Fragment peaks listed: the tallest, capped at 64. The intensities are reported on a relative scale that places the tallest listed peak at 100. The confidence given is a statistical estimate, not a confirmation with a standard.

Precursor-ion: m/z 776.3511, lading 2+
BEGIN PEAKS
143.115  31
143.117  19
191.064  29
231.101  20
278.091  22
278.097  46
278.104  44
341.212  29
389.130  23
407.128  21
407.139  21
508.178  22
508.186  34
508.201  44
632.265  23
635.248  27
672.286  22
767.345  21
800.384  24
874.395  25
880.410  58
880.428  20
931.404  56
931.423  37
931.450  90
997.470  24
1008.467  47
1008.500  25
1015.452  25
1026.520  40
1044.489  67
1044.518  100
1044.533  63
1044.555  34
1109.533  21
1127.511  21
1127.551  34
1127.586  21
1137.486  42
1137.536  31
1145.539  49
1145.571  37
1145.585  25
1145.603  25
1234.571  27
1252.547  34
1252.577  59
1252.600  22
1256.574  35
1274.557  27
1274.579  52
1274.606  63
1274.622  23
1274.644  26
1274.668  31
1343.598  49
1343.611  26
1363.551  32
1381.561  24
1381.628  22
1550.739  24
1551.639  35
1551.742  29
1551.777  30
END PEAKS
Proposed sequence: GLEDEQKMLTESGD (99%)
Modified residues: none
Calculated mass: 1550.6770 Da
Error: +6.8 ppm
Explained intensity: 39%
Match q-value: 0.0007
Observed mass: 1550.688 Da
Assigned peaks:
a2	143.117
y2	191.064
y3	278.097
y4-H2O	389.130
y4	407.139
y5	508.186
b6	672.286
prec-H2O++	767.345
b7	800.384
y8	880.410
b8	931.423
y9	1008.467
b9-H2O	1026.520
b9	1044.489
b10-H2O	1127.551
y10	1137.486
b10	1145.539
y11-H2O	1234.571
y11	1252.547
b11-H2O	1256.574
b11	1274.606
b12-H2O	1343.611
y12-H2O	1363.551
y12	1381.561

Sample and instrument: This sample is of Homo sapiens origin. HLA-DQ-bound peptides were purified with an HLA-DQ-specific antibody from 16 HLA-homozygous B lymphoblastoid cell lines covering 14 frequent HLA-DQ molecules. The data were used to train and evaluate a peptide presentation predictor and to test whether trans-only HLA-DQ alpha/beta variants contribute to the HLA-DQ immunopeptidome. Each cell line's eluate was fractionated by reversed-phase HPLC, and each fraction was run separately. The sample: run type: fraction series; strain: IHW09013; material: HLA-homozygous B lymphoblastoid cells; medium: RPMI with 15% fetal bovine serum and sodium pyruvate; extract: HLA-DQ-bound peptides (SPVL3 antibody affinity eluate); fraction: RP-HPLC fraction 26. Data were acquired on peptides that had not been treated with a protease. Spectra from TripleTOF 5600.